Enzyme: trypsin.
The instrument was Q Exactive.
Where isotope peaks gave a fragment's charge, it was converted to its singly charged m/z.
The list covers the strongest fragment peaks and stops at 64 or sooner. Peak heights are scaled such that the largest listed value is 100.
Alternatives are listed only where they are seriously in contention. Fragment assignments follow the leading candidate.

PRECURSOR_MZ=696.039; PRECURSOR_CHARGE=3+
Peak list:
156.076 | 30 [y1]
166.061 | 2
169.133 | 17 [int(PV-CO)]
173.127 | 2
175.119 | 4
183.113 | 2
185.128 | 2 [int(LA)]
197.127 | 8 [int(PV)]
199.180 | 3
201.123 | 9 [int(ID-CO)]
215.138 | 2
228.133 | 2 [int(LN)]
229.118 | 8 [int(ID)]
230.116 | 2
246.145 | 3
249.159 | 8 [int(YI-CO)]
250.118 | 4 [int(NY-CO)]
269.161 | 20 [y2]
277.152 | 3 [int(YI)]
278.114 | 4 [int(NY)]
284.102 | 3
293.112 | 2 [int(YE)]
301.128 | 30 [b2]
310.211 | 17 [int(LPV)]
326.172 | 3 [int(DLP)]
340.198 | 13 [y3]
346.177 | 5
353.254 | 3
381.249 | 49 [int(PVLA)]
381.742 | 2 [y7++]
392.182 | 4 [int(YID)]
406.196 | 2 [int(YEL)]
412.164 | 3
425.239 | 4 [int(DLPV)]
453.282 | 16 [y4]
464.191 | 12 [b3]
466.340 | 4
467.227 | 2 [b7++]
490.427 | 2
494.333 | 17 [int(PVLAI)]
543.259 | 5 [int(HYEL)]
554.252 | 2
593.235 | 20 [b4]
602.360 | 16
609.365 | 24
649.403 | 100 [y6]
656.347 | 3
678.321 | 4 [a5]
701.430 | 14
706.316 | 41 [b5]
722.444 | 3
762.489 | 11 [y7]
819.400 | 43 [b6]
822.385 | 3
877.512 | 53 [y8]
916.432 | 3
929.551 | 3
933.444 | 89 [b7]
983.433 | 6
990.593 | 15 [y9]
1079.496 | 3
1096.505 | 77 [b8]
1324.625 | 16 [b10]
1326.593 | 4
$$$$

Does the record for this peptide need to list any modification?
Modifications to report: none.

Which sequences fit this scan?
1. YHYELLNYIDLPVLAIH (0.99)

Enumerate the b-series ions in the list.
b2, b3, b4, b5, b6, b7, b8 and b10.

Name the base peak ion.
m/z 649.403 is identified as y6, representing the last 6 residues (PVLAIH), charge 1+.

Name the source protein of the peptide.
ATP-dependent RNA helicase DDX18 (DDX18, Q9NVP1), residues 440 to 456.

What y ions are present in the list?
y1, y2, y3, y4, y6, y7, y8 and y9.